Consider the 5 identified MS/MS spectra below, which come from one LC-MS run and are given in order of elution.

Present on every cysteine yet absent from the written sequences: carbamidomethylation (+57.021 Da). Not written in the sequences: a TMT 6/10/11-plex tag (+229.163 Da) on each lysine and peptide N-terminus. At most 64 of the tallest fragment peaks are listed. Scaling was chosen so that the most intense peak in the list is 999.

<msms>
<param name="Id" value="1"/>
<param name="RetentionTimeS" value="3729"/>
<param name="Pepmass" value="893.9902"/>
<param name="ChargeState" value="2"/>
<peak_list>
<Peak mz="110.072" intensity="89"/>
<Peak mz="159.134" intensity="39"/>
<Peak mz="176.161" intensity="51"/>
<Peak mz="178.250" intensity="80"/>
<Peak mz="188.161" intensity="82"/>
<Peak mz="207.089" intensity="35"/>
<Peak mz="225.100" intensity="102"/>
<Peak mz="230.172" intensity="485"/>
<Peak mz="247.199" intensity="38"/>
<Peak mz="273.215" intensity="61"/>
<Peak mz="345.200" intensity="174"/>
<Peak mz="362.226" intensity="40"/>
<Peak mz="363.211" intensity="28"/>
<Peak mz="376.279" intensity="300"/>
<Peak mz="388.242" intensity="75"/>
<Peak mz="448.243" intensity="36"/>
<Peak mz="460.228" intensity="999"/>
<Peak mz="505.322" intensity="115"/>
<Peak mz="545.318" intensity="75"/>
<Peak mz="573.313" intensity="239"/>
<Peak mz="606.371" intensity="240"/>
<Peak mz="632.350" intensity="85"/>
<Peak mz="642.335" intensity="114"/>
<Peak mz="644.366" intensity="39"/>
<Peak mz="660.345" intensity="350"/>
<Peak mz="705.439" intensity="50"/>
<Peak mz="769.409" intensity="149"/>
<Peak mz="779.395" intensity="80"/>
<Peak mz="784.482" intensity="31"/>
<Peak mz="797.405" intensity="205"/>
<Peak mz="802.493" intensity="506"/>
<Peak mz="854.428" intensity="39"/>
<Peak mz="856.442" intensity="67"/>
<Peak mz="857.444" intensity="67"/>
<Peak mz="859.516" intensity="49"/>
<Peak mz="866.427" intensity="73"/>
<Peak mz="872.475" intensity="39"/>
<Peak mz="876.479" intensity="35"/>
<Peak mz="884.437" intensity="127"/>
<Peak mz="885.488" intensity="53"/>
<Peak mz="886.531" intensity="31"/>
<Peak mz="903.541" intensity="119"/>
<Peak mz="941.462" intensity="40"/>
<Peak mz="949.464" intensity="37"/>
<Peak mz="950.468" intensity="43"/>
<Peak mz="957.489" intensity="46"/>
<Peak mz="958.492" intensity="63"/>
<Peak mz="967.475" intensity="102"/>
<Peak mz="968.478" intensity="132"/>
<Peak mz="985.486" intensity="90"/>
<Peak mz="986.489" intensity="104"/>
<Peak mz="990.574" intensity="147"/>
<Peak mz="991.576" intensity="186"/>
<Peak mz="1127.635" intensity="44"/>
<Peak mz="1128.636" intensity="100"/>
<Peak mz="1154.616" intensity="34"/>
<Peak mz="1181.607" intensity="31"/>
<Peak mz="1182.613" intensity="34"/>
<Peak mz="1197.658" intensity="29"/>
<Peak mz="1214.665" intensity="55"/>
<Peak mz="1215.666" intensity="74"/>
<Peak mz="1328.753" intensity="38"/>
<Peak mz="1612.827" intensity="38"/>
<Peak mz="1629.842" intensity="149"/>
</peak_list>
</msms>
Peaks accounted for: 110.072 = immonium H; 207.089 = internal SH-H2O; 225.100 = internal SH; 230.172 = cleaved tag; 345.200 = b1; 376.279 = y1; 460.228 = b2; 505.322 = y2; 545.318 = a3; 573.313 = b3; 606.371 = y3; 632.350 = a4; 642.335 = b4-H2O; 660.345 = b4; 705.439 = y4; 769.409 = a5; 779.395 = b5-H2O; 784.482 = y5-H2O; 797.405 = b5; 802.493 = y5; 856.442 = a6; 857.444 = a6 isotope; 866.427 = b6-H2O; 884.437 = b6; 903.541 = y6; 957.489 = a7; 967.475 = b7-H2O; 985.486 = b7; 986.489 = b7 isotope; 990.574 = y7; 1127.635 = y8; 1181.607 = b9; 1182.613 = b9 isotope; 1214.665 = y9; 1215.666 = y9 isotope
Hits: {"DDISHSTPVTEK": "99%"}
Precursor mass error: +8.1 ppm | Organism: Desulfitobacterium hafniense

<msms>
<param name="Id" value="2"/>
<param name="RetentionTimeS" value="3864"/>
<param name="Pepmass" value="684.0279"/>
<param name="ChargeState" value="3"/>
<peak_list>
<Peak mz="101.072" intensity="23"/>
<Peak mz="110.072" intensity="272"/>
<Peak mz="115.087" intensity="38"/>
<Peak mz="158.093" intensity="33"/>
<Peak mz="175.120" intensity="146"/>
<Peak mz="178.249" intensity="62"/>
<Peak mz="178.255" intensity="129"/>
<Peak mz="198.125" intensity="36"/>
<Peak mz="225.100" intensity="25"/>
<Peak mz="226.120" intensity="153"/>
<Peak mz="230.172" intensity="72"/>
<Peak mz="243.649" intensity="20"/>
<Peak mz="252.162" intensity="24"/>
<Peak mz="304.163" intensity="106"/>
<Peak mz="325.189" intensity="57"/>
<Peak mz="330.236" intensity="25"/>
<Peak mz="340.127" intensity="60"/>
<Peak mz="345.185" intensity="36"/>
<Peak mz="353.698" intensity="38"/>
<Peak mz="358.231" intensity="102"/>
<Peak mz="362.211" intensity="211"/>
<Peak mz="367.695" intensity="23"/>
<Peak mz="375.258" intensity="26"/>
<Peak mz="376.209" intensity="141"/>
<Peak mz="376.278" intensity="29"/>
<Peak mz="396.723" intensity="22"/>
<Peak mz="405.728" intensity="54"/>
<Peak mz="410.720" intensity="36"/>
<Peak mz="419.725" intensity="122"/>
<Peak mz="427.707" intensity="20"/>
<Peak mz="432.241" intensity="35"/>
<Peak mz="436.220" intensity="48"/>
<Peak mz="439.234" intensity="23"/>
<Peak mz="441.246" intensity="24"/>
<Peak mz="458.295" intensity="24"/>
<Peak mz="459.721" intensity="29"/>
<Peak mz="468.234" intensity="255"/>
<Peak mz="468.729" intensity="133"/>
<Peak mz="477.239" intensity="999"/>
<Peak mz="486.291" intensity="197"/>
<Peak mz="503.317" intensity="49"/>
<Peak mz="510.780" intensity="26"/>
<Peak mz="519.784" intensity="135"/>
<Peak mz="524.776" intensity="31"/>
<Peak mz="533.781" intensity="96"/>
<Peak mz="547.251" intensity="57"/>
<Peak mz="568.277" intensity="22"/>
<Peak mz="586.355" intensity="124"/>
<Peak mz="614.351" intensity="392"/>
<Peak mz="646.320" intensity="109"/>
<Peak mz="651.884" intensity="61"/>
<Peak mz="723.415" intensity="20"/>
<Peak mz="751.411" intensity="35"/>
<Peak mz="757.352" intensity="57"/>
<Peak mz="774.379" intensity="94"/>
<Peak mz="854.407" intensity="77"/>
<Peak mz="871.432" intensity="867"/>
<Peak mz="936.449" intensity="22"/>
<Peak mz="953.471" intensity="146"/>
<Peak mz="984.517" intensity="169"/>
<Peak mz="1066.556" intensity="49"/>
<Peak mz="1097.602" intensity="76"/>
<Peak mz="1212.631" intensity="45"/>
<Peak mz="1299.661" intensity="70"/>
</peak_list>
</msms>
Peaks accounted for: 101.072 = immonium Q; 110.072 = immonium H; 158.093 = y1-NH3; 175.120 = y1; 198.125 = internal PQ-CO; 225.100 = internal HS; 226.120 = internal PQ; 230.172 = cleaved tag; 304.163 = y2; 325.189 = internal PQV; 330.236 = a1; 340.127 = internal HSD; 358.231 = b1; 367.695 = b4-NH3^2+; 376.209 = b4^2+; 410.720 = b5-H2O^2+; 419.725 = b5^2+; 427.707 = y7-NH3^2+; 436.220 = y7^2+; 439.234 = internal PQVN; 458.295 = a2; 468.234 = b6-H2O^2+; 468.729 = b6-NH3^2+; 477.239 = b6^2+; 486.291 = b2; 524.776 = b7-H2O^2+; 533.781 = b7^2+; 547.251 = y4; 568.277 = internal PQVNE; 586.355 = a3; 614.351 = b3; 646.320 = y5; 723.415 = a4; 751.411 = b4; 757.352 = y6-NH3; 774.379 = y6; 854.407 = y7-NH3; 871.432 = y7; 936.449 = b6-NH3; 953.471 = b6; 984.517 = y8; 1066.556 = b7; 1097.602 = y9; 1212.631 = y10; 1299.661 = y11
Hits: {"QQQHSDILPQVNEER": "99%"}
Precursor mass error: +8.6 ppm | Organism: Desulfitobacterium hafniense

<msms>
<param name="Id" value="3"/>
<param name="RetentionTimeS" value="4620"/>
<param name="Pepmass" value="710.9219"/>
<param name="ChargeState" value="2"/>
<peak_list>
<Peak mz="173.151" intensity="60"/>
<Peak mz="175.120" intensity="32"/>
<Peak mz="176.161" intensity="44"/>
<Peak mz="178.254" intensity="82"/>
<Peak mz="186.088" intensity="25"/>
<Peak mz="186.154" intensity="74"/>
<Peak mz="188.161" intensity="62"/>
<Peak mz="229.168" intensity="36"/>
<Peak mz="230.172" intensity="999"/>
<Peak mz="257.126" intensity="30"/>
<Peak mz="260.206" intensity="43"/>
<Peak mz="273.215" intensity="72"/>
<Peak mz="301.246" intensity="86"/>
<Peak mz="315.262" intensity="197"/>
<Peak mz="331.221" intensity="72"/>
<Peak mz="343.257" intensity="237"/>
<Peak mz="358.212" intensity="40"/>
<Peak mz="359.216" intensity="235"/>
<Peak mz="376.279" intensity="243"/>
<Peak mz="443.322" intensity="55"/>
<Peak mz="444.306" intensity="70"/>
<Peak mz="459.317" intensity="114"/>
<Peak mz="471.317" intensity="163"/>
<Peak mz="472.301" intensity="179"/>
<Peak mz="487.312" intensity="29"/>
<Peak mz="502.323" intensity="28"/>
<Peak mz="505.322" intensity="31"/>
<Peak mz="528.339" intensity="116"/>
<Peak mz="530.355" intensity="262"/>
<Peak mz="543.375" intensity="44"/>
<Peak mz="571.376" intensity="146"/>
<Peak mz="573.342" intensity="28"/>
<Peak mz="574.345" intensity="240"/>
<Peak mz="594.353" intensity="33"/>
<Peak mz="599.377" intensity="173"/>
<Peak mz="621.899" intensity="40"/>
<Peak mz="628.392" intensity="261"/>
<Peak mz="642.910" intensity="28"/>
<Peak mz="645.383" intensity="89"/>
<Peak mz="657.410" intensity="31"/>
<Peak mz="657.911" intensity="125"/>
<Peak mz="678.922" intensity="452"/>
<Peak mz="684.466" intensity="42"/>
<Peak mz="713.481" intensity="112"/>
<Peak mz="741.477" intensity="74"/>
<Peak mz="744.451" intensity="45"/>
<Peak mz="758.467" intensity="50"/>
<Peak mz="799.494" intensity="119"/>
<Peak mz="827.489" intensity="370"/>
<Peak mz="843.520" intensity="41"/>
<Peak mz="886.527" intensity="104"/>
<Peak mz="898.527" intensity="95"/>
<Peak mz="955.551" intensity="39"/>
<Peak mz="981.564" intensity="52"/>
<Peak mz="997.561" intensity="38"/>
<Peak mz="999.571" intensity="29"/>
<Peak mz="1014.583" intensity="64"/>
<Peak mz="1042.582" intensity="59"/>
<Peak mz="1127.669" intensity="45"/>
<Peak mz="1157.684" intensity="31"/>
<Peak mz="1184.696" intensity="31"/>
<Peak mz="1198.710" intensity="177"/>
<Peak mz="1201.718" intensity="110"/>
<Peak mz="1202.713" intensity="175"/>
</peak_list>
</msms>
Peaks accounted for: 230.172 = cleaved tag; 257.126 = internal QGA; 315.262 = a1; 343.257 = b1; 376.279 = y1; 443.322 = a2; 459.317 = y2-CH4SO; 471.317 = b2; 528.339 = b3; 530.355 = y3-CH4SO; 594.353 = y3; 599.377 = b4; 645.383 = y4-CH4SO; 678.922 = precursor-CH4SO^2+; 758.467 = y5-CH4SO; 799.494 = a6; 827.489 = b6; 886.527 = y7-CH4SO; 898.527 = b7; 981.564 = b8-CH4SO; 1014.583 = y8-CH4SO
Hits: {"LQGALDAM(+15.99)K": "99%"}
Precursor mass error: +9.2 ppm | Organism: Desulfitobacterium hafniense

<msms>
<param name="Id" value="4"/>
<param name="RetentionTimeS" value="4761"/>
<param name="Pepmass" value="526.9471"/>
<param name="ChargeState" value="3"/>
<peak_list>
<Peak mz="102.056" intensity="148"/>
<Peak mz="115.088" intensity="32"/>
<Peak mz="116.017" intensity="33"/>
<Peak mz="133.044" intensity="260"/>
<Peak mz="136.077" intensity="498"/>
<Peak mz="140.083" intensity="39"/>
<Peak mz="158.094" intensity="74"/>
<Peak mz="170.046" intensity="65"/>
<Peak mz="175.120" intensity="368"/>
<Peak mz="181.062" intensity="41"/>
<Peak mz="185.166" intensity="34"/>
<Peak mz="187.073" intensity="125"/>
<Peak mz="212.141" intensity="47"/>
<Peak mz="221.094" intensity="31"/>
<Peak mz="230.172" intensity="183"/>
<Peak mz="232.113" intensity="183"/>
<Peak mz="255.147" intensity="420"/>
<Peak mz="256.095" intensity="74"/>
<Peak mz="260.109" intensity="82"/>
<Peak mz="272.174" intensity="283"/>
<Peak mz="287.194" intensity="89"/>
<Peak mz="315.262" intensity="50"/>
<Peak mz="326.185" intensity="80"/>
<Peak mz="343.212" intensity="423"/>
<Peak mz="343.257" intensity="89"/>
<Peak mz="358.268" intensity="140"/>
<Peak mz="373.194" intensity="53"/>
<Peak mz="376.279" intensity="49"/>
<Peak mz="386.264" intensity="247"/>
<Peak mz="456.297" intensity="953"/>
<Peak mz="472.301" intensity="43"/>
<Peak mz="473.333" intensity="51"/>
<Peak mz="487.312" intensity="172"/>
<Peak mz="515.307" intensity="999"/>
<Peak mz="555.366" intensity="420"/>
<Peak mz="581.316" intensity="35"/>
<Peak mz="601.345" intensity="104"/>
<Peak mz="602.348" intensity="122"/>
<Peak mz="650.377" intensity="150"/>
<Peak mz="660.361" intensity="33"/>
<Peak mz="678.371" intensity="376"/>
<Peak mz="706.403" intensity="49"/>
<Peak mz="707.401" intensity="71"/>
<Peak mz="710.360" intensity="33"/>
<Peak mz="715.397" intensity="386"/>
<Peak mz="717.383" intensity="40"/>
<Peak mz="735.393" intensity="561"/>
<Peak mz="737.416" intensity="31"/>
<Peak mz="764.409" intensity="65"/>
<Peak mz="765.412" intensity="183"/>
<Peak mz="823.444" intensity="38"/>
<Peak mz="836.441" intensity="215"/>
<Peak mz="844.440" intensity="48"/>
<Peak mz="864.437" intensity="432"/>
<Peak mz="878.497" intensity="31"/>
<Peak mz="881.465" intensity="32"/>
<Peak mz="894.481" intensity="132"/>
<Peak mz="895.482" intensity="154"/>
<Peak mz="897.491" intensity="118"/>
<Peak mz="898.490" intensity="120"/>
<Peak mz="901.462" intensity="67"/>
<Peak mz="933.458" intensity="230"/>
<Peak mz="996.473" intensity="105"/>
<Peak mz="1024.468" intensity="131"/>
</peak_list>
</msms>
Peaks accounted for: 102.056 = immonium E; 133.044 = immonium C(cam); 136.077 = immonium Y; 158.094 = y1-NH3; 175.120 = y1; 187.073 = internal GE; 221.094 = internal YG; 230.172 = cleaved tag; 232.113 = internal CV-CO; 255.147 = y2-NH3; 260.109 = internal CV; 272.174 = y2; 287.194 = b1; 326.185 = y3-NH3; 343.212 = y3; 358.268 = a2; 373.194 = internal CVL; 386.264 = b2; 456.297 = y4; 487.312 = a3; 515.307 = b3; 555.366 = y5; 650.377 = a4; 660.361 = b4-H2O; 678.371 = b4; 707.401 = a5; 715.397 = y6; 717.383 = b5-H2O; 735.393 = b5; 836.441 = a6; 844.440 = y7; 864.437 = b6; 901.462 = y8; 996.473 = a7; 1024.468 = b7
Hits: {"GVEYGECVLAPR": "99%"}
Precursor mass error: +7.6 ppm | Organism: Desulfitobacterium hafniense

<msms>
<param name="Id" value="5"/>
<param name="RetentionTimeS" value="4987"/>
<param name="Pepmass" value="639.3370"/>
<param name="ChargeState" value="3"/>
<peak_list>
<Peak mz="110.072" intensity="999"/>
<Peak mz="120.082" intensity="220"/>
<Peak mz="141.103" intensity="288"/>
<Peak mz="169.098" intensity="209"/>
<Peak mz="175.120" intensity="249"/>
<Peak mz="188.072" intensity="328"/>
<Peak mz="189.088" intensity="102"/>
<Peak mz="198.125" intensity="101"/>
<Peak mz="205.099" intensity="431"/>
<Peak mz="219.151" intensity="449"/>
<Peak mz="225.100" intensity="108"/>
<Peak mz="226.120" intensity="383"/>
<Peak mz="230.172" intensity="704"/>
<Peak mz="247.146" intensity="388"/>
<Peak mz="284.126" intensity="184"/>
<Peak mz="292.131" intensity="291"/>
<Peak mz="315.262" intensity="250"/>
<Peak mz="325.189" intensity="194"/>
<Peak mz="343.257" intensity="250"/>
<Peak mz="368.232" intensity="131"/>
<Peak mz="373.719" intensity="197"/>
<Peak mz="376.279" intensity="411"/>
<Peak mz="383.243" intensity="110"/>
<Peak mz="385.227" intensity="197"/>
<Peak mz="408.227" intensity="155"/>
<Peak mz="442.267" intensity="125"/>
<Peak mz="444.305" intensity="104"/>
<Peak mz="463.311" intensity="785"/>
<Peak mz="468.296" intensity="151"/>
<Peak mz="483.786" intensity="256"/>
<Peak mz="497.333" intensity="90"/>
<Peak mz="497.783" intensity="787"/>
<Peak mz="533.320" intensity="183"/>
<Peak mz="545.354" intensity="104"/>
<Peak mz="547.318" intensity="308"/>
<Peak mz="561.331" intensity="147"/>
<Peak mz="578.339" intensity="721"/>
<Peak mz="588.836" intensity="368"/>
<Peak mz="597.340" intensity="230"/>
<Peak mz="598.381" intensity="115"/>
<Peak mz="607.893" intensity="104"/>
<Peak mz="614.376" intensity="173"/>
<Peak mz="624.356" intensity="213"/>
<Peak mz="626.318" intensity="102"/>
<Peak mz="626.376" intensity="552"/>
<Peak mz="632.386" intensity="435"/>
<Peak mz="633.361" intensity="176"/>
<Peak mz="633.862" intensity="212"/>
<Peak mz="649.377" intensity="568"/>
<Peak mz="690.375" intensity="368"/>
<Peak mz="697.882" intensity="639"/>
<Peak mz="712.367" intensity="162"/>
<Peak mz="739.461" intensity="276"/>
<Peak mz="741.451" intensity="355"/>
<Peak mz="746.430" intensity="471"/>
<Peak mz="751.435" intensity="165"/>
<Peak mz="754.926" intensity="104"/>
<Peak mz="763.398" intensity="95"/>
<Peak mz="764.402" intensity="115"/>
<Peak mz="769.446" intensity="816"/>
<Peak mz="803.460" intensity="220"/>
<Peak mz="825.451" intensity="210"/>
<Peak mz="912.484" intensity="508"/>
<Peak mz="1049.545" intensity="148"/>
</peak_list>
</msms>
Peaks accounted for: 110.072 = immonium H; 175.120 = y1; 230.172 = cleaved tag; 315.262 = a1; 343.257 = b1; 368.232 = y3-NH3; 468.296 = y4-CH4SO; 497.333 = b3-CH4SO; 561.331 = b3; 597.340 = y5-CH4SO; 626.376 = b4-CH4SO; 690.375 = b4; 712.367 = y6-CH4SO; 739.461 = b5-CH4SO; 803.460 = b5; 825.451 = y7-CH4SO; 912.484 = y8-CH4SO; 1049.545 = y9-CH4SO
Hits: {"IM(+15.99)AEIHSLDEM(+15.99)PLR": "90%"}
Precursor mass error: +7.6 ppm | Organism: Desulfitobacterium hafniense

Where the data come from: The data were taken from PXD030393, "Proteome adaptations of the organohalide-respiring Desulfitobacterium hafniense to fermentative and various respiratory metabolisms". The sample material stems from Desulfitobacterium hafniense DCB-2. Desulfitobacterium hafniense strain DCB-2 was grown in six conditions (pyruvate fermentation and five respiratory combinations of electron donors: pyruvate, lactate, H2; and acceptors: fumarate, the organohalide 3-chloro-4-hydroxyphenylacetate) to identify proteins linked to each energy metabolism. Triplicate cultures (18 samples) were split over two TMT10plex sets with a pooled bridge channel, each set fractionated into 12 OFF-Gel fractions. Conditions of this sample: strain: DCB-2; material: cells; extract: OFF-Gel peptide fraction; fraction: 02. Digested with trypsin. Fragment spectra were generated by HCD and measured on Orbitrap Fusion Lumos.